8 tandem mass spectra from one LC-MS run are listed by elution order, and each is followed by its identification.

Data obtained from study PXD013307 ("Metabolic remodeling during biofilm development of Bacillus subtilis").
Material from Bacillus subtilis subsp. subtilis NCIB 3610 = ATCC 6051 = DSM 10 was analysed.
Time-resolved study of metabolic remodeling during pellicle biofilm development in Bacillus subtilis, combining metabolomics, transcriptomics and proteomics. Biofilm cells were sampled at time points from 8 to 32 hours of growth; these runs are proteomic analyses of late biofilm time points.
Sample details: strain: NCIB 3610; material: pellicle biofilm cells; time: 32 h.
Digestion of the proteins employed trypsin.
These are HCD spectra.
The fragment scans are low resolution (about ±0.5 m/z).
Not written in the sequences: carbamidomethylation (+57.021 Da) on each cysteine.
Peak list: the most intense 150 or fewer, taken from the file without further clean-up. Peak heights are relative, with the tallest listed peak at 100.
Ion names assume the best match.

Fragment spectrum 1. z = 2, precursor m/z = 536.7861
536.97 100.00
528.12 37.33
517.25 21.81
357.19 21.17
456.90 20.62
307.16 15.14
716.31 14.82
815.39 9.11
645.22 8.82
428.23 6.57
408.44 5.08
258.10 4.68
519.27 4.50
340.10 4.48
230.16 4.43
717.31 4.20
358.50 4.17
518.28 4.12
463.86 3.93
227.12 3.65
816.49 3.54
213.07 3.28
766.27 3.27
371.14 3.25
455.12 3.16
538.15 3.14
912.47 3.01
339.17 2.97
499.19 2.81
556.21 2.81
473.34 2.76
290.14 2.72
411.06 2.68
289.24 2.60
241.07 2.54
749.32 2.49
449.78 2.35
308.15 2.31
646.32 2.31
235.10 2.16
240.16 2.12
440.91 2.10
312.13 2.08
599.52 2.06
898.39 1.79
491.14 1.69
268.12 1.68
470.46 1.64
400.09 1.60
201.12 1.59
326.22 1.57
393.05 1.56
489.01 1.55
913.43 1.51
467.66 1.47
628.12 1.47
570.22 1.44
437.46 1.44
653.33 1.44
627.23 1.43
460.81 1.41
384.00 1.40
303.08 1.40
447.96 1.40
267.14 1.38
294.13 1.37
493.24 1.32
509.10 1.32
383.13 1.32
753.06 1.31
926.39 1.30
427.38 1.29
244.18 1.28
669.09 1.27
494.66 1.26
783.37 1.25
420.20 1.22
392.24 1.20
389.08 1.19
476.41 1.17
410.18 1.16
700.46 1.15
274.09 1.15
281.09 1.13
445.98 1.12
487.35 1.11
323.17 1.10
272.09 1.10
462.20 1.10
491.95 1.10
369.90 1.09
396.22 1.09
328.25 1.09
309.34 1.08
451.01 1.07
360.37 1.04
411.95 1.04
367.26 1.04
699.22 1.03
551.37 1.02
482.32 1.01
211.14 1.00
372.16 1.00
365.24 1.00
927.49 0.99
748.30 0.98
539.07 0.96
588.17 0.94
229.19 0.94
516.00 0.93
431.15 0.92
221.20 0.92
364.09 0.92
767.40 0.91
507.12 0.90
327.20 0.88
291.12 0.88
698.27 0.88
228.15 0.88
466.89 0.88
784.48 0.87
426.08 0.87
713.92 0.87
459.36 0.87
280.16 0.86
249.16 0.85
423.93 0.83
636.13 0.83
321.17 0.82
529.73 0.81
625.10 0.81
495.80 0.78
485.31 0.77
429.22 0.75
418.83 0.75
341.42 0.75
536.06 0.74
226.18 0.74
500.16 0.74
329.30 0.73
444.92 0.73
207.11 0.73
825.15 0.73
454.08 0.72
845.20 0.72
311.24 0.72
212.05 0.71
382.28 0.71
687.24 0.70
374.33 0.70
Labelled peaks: 307.16 y2 +CK, 420.20 y3 +I, 517.25 y4 +P, 645.22 y5 +K, 716.31 y6 +A, 815.39 y7 +V, 408.44 y7++, 912.47 y8 +P, 456.90 y8++, 258.10 b2 +CP, 357.19 b3 +V, 428.23 b4 +A, 556.21 b5 +K, 653.33 b6 +P, 766.27 b7 +I, 926.39 b8 +C, 463.86 b8++, 339.17 b3-H2O, 230.16 a2, 528.12 p-H2O++, 429.22 b4 13C, 518.28 y4 13C, 646.32 y5 13C, 717.31 y6 13C, 767.40 b7 13C, 816.49 y7 13C, 913.43 y8 13C
Candidate: CPVAKPICK 0.99
Theoretical neutral mass: 1071.5569 Da; Intensity explained: 43%; Order taken from the database: none

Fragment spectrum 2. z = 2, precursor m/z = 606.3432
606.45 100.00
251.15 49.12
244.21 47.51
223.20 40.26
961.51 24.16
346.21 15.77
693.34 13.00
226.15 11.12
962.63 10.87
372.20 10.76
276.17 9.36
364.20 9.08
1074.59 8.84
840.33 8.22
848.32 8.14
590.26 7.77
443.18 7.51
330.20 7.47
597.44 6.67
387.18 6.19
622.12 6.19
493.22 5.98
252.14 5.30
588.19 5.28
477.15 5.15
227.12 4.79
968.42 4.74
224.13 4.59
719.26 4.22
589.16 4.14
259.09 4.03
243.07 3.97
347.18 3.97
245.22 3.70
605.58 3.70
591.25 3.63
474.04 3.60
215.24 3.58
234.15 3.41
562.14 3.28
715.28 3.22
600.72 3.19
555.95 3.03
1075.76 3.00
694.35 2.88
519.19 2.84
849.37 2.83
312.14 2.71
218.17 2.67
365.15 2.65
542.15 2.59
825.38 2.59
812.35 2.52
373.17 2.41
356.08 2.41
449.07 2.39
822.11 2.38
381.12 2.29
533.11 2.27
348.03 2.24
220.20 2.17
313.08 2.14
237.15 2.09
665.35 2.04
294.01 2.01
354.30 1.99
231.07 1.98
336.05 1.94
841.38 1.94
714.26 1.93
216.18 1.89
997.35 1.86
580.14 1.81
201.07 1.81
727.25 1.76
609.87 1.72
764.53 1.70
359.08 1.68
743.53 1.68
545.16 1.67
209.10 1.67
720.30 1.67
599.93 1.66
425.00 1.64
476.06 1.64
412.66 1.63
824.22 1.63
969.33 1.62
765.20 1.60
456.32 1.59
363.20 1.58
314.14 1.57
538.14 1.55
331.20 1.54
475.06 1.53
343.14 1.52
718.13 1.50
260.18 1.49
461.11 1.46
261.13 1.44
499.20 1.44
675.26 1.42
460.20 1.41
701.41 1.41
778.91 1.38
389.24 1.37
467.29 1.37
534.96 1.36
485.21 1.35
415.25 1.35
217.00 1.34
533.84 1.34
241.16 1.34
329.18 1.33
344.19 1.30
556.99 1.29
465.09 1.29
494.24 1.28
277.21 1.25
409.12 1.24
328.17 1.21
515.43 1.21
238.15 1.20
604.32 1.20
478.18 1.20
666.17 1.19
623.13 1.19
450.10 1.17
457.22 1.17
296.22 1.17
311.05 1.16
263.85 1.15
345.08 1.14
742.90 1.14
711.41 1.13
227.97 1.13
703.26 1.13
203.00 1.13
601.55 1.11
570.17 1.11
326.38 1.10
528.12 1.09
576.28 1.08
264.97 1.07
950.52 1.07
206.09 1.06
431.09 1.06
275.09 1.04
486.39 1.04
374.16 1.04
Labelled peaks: 244.21 y2 +PK, 372.20 y3 +K, 519.19 y4 +F, 590.26 y5 +A, 719.26 y6 +E, 848.32 y7 +E, 961.51 y8 +I, 1074.59 y9 +L, 251.15 b2 +HL, 364.20 b3 +I, 493.22 b4 +E, 693.34 b6 +EA, 840.33 b7 +F, 968.42 b8 +K, 226.15 y2-H2O, 346.21 b3-H2O, 604.32 b5-H2O, 675.26 b6-H2O, 223.20 a2, 597.44 p-H2O++, 365.15 b3 13C, 373.17 y3 13C, 494.24 b4 13C, 591.25 y5 13C, 694.35 b6 13C, 720.30 y6 13C, 841.38 b7 13C, 849.37 y7 13C, 962.63 y8 13C, 969.33 b8 13C, 1075.76 y9 13C
Candidate: HLIEEAFKPK 0.99
Theoretical neutral mass: 1210.6710 Da; Intensity explained: 47%; Order taken from the database: P9-K10

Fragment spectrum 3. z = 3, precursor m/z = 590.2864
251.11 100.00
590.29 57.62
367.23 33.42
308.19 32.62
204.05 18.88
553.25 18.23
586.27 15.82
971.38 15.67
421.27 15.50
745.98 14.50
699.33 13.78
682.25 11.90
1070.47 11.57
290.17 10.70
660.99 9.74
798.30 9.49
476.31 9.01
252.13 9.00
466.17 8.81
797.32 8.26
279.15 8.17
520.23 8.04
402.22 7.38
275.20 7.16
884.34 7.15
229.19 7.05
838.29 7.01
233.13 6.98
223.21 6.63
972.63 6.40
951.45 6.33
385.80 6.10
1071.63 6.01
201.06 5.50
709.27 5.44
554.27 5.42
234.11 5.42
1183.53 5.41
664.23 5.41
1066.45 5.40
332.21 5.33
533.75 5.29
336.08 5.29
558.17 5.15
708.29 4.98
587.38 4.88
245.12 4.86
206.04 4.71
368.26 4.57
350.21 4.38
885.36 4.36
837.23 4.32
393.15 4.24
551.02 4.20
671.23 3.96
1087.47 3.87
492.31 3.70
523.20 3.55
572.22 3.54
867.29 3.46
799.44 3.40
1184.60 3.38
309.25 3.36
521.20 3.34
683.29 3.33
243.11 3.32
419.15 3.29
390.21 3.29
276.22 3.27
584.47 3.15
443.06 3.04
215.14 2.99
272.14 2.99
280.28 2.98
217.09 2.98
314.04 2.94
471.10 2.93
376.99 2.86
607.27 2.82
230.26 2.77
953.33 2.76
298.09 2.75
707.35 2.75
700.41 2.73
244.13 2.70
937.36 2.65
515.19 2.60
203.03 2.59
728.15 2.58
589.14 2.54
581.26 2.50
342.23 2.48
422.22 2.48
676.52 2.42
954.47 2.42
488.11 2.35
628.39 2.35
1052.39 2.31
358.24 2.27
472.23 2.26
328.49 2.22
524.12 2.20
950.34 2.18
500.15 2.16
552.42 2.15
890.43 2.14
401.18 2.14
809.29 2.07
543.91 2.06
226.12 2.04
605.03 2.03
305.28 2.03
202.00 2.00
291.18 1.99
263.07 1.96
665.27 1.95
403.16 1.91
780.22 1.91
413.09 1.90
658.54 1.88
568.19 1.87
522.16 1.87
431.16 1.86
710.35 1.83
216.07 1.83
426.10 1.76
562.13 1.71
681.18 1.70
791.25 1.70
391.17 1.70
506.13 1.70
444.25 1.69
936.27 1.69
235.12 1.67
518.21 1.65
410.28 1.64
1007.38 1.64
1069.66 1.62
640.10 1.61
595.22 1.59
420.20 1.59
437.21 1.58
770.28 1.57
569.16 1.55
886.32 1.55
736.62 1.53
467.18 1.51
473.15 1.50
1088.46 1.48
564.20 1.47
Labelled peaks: 204.05 y2 +GK, 367.23 y3 +Y, 466.17 y4 +V, 553.25 y5 +S, 682.25 y6 +E, 797.32 y7 +D, 884.34 y8 +S, 971.38 y9 +S, 1070.47 y10 +V, 1183.53 y11 +I, 660.99 y12++ +H, 745.98 y14++ +GL, 279.15 b2 +DY, 336.08 b3 +G, 586.27 b5 +LH, 699.33 b6 +I, 798.30 b7 +V, 1087.47 b10 +SSD, 251.11 a2, 308.19 a3, 368.26 y3 13C, 467.18 y4 13C, 554.27 y5 13C, 587.38 b5 13C, 683.29 y6 13C, 700.41 b6 13C, 799.44 b7 13C, 1071.63 y10 13C, 1088.46 b10 13C, 1184.60 y11 13C
Candidate: DYGLHIVSSDESVYGK 0.99
Theoretical neutral mass: 1767.8315 Da; Intensity explained: 46%; Order taken from the database: D1-Y2, G15-K16

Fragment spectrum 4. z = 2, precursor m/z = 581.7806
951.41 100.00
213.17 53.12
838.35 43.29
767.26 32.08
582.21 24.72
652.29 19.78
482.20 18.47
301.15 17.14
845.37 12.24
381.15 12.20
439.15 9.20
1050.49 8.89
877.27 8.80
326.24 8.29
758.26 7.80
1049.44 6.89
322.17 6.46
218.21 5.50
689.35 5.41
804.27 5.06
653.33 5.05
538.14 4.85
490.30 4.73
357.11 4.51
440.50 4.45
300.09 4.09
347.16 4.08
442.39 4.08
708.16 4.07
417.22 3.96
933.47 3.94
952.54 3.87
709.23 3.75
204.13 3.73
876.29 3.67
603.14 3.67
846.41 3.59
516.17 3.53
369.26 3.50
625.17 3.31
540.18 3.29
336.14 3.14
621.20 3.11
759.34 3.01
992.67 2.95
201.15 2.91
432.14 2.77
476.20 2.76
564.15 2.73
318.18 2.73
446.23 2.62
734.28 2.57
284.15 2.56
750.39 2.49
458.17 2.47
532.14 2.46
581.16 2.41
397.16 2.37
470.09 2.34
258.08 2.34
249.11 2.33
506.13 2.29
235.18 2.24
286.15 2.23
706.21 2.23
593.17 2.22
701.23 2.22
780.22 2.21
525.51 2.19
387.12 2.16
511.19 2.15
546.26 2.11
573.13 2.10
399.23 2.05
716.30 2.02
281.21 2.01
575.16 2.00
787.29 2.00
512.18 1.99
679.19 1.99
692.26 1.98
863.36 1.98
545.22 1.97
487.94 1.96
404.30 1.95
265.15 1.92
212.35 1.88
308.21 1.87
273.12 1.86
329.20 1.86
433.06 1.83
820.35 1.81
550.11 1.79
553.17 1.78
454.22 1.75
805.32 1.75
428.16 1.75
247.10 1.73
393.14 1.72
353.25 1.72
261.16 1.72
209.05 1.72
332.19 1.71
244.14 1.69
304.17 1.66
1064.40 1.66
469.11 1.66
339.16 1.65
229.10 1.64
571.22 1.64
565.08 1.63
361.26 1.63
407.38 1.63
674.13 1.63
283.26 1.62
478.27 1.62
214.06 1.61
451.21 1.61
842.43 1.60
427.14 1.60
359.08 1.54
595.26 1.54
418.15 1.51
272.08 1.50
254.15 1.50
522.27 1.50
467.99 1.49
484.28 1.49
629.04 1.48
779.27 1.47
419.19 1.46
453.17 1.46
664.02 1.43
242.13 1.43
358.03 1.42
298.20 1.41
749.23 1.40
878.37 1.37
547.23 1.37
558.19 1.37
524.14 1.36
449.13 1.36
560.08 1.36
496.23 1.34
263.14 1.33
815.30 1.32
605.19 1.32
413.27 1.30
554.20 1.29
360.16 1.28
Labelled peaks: 322.17 y2 +FR, 538.14 y4 +SE, 701.23 y5 +Y, 758.26 y6 +G, 845.37 y7 +S, 1049.44 y9 +GF, 318.18 b3 +LGF, 625.17 b6 +SGY, 300.09 b3-H2O, 301.15 b3-NH3, 387.12 b4-H2O, 759.34 y6 13C, 846.41 y7 13C
Candidate: LGFSGYSEFR 0.90
Theoretical neutral mass: 1161.5455 Da; Intensity explained: 11%; Order taken from the database: G2-F3, S7-E8, F9-R10

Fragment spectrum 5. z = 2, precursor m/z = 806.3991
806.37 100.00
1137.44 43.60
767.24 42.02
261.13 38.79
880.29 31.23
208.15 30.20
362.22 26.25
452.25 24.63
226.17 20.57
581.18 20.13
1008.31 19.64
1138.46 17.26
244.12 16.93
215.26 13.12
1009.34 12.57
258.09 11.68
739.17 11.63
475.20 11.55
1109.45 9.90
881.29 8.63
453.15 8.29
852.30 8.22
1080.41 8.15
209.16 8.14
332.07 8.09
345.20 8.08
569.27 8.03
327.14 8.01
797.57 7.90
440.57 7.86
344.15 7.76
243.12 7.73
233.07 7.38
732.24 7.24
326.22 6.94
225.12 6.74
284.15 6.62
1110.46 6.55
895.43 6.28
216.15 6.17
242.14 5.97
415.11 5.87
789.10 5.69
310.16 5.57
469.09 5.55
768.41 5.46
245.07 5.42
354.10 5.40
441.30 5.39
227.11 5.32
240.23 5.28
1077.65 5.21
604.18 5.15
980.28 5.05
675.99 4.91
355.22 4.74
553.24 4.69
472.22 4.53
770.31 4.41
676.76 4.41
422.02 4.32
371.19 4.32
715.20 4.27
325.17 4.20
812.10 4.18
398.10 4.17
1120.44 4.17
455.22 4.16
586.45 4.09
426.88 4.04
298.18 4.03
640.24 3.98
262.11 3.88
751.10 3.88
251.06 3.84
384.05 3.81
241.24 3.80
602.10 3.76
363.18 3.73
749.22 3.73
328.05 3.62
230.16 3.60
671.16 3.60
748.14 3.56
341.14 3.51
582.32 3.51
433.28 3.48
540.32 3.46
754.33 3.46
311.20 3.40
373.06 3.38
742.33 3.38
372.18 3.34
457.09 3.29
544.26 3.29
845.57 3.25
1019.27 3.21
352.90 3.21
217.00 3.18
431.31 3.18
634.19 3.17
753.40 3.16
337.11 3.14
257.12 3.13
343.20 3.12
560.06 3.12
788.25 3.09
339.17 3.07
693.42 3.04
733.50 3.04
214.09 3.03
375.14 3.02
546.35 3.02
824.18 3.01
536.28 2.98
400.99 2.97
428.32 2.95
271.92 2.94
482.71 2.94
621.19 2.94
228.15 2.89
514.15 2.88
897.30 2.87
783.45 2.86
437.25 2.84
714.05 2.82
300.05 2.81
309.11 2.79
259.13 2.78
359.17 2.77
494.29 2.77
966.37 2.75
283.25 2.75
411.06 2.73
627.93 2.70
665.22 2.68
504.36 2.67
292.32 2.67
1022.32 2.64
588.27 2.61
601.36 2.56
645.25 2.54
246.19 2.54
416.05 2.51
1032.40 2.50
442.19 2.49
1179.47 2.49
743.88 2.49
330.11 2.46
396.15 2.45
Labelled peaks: 310.16 y2 +YK, 441.30 y3 +M, 569.27 y4 +Q, 640.24 y5 +A, 753.40 y6 +L, 895.43 y8 +AA, 966.37 y9 +A, 1080.41 y10 +N, 261.13 b2 +ME, 332.07 b3 +A, 788.25 b8, 243.12 b2-H2O, 415.11 b4-H2O, 514.15 b5-H2O, 770.31 b8-H2O, 233.07 a2, 797.57 p-H2O++
Candidate: MEATVNAAALAQMYK 0.90
Theoretical neutral mass: 1610.7796 Da; Intensity explained: 12%; Order taken from the database: M1-E2, T4-V5, Y14-K15

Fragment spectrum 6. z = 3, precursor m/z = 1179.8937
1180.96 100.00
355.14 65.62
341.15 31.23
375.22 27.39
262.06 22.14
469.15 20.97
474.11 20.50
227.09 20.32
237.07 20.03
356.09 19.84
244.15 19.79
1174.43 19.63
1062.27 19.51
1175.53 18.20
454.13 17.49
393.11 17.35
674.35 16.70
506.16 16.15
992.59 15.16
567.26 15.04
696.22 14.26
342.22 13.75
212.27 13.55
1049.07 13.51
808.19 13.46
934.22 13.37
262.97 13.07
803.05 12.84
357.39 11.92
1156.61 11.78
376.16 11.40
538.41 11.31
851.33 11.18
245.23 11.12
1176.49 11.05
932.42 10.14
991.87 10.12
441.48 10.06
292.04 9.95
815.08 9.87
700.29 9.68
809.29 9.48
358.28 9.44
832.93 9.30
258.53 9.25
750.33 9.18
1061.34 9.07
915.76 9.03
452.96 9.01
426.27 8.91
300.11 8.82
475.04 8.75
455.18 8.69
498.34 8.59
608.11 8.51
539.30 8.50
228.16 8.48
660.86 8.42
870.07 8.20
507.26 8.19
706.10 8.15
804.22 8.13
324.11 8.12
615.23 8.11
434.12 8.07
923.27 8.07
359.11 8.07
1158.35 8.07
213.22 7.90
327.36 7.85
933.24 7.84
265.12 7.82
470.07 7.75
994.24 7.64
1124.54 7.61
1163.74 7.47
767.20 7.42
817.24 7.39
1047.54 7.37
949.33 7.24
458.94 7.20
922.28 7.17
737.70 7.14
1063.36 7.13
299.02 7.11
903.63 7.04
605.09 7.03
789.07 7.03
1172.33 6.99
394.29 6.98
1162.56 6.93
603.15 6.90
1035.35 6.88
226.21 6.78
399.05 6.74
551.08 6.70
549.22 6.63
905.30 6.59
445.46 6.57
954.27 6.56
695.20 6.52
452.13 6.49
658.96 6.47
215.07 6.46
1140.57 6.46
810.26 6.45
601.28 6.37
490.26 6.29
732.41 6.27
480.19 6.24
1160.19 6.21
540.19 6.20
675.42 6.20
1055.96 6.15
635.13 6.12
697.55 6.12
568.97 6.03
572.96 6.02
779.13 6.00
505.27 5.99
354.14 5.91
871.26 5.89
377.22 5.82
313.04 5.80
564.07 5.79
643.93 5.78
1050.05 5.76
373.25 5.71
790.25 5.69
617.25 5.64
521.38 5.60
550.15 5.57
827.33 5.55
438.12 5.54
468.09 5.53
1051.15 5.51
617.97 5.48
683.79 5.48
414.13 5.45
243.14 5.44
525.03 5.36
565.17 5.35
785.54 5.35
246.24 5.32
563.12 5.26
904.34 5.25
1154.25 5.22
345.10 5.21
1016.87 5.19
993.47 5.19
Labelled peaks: 262.06 y2 +DK, 375.22 y3 +I, 474.11 y4 +V, 603.15 y5 +E, 674.35 y6 +A, 932.42 y8 +EE, 1061.34 y9 +E, 1174.43 y10 +L, 265.12 b2 +TY, 393.11 b3 +Q, 506.16 b4 +L, 635.13 b5 +E, 237.07 a2, 475.04 y4 13C, 675.42 y6 13C, 1175.53 y10 13C
Candidate: TYQLENTCFATINPEQPDQLLEEEAEVIDK 0.90
Theoretical neutral mass: 3536.6505 Da; Intensity explained: 15%; Order taken from the database: T1-Y2, N6-L20, D29-K30

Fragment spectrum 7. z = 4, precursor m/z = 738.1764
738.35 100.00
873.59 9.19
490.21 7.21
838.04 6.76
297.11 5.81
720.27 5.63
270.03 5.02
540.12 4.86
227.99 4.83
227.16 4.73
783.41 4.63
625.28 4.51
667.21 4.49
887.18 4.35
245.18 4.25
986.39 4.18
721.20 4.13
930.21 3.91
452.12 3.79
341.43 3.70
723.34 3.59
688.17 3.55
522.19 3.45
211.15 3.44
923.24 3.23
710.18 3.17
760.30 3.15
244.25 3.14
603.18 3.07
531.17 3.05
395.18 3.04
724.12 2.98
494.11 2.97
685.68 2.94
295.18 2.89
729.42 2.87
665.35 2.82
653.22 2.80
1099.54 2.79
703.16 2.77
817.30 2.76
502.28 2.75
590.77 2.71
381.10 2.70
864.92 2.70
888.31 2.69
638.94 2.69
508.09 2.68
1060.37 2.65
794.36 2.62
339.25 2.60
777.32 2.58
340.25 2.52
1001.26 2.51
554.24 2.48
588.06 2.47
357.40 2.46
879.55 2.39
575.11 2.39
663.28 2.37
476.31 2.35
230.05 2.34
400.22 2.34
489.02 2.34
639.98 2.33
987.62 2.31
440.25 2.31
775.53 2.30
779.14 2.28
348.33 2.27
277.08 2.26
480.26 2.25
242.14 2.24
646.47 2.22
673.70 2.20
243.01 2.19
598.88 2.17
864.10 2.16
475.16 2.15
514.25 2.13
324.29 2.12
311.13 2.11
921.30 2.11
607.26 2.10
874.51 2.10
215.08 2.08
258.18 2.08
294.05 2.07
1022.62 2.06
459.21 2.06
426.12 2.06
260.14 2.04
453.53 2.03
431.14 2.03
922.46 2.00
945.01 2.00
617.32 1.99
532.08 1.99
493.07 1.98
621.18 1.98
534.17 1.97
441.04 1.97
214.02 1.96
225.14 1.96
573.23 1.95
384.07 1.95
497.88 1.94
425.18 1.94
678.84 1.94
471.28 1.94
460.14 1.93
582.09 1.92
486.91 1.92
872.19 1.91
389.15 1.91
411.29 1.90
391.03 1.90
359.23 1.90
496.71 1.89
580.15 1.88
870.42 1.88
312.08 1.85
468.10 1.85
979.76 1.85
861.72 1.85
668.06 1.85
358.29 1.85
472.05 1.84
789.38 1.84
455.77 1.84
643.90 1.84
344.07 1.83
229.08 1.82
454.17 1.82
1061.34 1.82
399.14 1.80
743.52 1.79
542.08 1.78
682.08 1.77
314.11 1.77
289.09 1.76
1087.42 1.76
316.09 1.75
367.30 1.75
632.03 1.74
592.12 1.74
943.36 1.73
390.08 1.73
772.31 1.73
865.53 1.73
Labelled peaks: 260.14 y2 +LK, 389.15 y3 +E, 531.17 y5 +AA, 887.18 y8 +IKD, 986.39 y9 +V, 1087.42 y10 +T, 723.34 y14++, 838.04 y16++ +TQ, 873.59 y17++ +A, 930.21 y18++ +L, 227.16 b2 +LI, 794.36 b7, 888.31 y8 13C
Candidate: LIDEIPIIALLATQAEGTTVIKDAAELK 0.90
Theoretical neutral mass: 2948.6686 Da; Intensity explained: 10%; Order taken from the database: D3-I7, I8-L10, T13-Q14, A15-T18, I21-D23, L27-K28

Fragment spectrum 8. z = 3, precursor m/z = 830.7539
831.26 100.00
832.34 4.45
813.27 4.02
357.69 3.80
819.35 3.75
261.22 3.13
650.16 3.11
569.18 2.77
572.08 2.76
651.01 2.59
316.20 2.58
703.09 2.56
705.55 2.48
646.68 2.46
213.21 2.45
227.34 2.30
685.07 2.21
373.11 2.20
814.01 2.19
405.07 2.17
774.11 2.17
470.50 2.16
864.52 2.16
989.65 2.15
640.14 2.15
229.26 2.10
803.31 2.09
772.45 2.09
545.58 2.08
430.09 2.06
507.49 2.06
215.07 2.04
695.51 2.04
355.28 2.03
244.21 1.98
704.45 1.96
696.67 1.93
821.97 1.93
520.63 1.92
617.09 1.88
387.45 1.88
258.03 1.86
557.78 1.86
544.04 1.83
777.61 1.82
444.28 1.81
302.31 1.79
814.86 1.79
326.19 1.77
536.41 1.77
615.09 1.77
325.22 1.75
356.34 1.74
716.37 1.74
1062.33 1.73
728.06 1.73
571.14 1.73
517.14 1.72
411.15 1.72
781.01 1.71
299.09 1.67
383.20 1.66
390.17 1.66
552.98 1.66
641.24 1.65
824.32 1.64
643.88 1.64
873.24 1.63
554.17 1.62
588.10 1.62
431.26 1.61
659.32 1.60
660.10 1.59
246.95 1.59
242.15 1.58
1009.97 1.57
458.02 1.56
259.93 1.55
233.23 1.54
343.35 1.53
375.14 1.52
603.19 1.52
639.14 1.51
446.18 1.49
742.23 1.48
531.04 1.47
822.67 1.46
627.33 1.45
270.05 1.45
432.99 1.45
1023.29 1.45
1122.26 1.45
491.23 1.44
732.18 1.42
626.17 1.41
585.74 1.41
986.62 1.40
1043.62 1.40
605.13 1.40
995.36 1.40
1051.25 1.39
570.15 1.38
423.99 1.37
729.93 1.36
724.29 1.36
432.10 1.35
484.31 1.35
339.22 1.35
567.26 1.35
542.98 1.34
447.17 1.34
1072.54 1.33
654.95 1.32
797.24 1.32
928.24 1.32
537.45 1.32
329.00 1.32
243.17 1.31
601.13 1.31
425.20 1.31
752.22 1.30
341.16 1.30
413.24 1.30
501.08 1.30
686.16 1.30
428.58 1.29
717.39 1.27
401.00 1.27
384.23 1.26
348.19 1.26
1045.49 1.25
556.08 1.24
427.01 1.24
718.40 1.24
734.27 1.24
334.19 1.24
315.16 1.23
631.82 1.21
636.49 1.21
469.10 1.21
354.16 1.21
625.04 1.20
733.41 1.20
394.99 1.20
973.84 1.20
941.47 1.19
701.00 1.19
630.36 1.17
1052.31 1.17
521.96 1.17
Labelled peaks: 545.58 y5, 986.62 y9, 630.36 y12++ +SGE, 470.50 b4, 989.65 b8, 973.84 b17++, 1023.29 b18++ +V
Candidate: KLDIDCEDEISGELTLNVGTLR 0.98
Theoretical neutral mass: 2489.2319 Da; Intensity explained: 3%; Order taken from the database: K1-I4, D5-D8, E9-I10, S11-E13, L14-N17, G19-R22